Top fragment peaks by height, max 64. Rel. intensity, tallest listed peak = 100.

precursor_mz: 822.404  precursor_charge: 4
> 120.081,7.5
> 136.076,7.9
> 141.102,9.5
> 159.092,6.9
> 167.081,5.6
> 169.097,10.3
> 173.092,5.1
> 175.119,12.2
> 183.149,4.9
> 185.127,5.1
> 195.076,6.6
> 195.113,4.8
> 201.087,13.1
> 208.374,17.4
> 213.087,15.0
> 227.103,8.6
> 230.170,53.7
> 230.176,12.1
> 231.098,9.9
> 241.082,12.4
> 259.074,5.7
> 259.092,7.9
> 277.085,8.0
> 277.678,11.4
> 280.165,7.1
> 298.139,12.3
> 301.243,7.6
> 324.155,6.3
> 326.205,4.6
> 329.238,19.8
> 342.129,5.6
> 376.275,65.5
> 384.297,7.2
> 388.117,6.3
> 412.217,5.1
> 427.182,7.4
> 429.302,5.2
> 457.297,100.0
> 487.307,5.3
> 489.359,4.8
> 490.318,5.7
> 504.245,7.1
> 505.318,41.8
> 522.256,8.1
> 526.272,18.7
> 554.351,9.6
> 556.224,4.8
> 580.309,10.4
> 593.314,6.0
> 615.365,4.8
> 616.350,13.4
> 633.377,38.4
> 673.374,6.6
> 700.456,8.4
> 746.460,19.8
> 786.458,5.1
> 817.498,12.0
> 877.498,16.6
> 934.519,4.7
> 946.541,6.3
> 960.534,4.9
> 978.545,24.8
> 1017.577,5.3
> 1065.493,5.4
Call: [TMT6plex]-VQPPPETPAEEEM[Oxidation]ETETEAEALQEK[TMT6plex], 0.99
Modifications: a TMT 6/10/11-plex tag on the N-terminus, oxidation on M13 and a TMT 6/10/11-plex tag on K25; Monoisotopic mass: 3285.5852 Da; Intensity explained: 74%; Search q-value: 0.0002; From protein: Proline-, glutamic acid- and leucine-rich protein 1 (PELP1, Q8IZL8); Residues: 1076-1100; Observed mass: 3285.587 Da; Residues whose order the peaks leave open: P4-E6, P8-E18
Marked peaks: 141.10 internal-PA-CO, 169.10 internal-PA, 173.09 internal-AE-CO, 185.13 internal-AL, 195.11 internal-PP, 201.09 internal-AE, 213.09 internal-ET-H2O, 227.10 internal-PE, 230.17 cleaved tag, 231.10 internal-ET, 241.08 internal-EE-H2O, 259.07 internal-EM[Oxidation]-H2O, 259.09 internal-EE, 277.09 internal-EM[Oxidation], 298.14 internal-PAE, 301.24 a1, 324.16 internal-PPE, 329.24 b1, 376.28 y1, 427.18 internal-PAEE, 429.30 a2, 457.30 b2, 487.31 y2-H2O, 505.32 y2, 522.26 internal-PPPET, 554.35 b3, 556.22 internal-PAEEE, 615.37 y3-H2O, 616.35 y3-NH3, 633.38 y3, 746.46 y4, 817.50 y5, 877.50 b6, 946.54 y6, 960.53 b7-H2O, 978.55 b7, 1017.58 y7

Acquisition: The sample was sourced from Homo sapiens. Sample details: run type: fraction series; material: cells; fraction: 1. Protease for the digest: trypsin. How were the spectra acquired? On Q Exactive HF, using HCD.